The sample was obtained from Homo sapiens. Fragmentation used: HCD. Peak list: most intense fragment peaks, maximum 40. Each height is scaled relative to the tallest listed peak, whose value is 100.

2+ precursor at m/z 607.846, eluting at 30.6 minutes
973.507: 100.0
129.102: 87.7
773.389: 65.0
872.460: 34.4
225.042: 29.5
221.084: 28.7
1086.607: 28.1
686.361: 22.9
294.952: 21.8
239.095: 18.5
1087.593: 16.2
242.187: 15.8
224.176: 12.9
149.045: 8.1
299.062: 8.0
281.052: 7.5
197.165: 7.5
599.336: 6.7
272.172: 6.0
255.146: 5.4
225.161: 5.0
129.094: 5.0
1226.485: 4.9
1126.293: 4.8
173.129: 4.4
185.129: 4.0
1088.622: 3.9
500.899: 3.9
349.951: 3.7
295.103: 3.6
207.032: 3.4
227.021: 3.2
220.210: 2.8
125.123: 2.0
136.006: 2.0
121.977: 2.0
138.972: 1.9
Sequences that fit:
* KLTVSSVNNPR	99%
Modifications: none
Intensity explained: 45%
Protein: Protein PAT1 homolog 1 (PATL1, Q86TB9)
Organism: Homo sapiens
Observed mass: 1213.677 Da
Residues whose order the peaks leave open: K1-L2, S6-N9, P10-R11
Marked peaks:
ion	m/z
y9	973.507
y7	773.389
y8	872.460
y6	686.361
b2	242.187
b2-H2O	224.176
y2	272.172
y2-NH3	255.146
b2-NH3	225.161